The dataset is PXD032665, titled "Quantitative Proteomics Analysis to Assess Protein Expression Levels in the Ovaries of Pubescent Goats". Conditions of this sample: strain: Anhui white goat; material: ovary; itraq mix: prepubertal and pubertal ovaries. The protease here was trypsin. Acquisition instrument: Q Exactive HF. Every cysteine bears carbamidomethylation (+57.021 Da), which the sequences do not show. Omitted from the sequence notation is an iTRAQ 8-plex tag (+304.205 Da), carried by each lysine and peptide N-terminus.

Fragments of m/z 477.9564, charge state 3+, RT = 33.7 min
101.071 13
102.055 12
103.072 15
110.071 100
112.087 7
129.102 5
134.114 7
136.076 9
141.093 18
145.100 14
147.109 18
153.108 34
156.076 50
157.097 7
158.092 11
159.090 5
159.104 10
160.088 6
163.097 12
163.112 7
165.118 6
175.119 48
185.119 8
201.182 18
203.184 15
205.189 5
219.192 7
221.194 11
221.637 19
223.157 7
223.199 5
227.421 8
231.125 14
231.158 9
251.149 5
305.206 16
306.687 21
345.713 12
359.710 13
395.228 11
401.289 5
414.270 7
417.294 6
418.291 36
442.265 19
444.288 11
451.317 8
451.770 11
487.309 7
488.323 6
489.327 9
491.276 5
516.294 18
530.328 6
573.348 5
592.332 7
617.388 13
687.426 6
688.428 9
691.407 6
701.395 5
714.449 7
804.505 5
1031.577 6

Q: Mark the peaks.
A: imm(Q) (101.071), imm(E) (102.055), imm(R-NH3) (112.087), y_1-NH3 (158.092), y_1 (175.119), b_1++ (231.158), b_3++ (359.710), b_4++ (395.228), y_3 (401.289), b_5++ (451.770), b_6++ (516.294), y_4 (530.328), y_6 (714.449), b_6 (1031.577)

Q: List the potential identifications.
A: RQEALELIR
Match probability: 99%

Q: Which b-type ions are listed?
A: b1, b3, b4, b5 and b6.

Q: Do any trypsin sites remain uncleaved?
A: Yes, 1: after R1.

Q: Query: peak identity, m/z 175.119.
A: The identity of the m/z 175.119 peak is y_1: the last residue (R), charge 1+.